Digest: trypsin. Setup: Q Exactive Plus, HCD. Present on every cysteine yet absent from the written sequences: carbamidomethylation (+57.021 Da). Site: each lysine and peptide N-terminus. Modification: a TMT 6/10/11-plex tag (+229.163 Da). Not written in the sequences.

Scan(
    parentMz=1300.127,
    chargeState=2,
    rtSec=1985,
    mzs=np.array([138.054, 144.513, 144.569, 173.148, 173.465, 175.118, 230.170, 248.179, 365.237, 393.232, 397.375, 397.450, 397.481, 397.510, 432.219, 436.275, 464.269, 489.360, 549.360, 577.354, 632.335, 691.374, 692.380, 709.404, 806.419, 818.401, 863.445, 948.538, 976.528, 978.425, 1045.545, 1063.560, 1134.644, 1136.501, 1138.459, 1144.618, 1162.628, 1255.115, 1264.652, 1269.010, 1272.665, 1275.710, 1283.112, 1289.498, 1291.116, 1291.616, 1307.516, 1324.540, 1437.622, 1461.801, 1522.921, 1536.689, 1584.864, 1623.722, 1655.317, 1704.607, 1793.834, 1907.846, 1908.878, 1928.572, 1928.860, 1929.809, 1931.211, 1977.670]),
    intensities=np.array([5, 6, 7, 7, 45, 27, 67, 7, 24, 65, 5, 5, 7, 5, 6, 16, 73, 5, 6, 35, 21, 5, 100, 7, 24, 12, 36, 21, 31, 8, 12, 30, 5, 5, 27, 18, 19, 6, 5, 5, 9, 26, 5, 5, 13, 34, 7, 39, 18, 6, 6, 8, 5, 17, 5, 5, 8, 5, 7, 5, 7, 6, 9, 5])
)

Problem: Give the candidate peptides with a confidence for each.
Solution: YAIDNGISVIWCCGESLQER (prob. 99%)

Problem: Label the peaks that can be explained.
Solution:
ion	m/z
y1	175.118
y3	432.219
y5	632.335
y7	818.401
y8	978.425
y9	1138.459
y10	1324.540
y11	1437.622
y12	1536.689
y13	1623.722
y15	1793.834
b1	393.232
b2	464.269
b3	577.354
b4	692.380
b5	806.419
b6	863.445
b7	976.528
b8	1063.560
b9	1162.628
b10	1275.710
b11	1461.801
y10-NH3	1307.516
b8-H2O	1045.545
b9-H2O	1144.618
a1	365.237
a2	436.275
a3	549.360
a7	948.538
precursor-H2O++	1291.116
precursor-NH3++	1291.616
cleaved tag	230.170

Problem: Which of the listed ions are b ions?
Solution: b1, b2, b3, b4, b5, b6, b7, b8, b9, b10 and b11.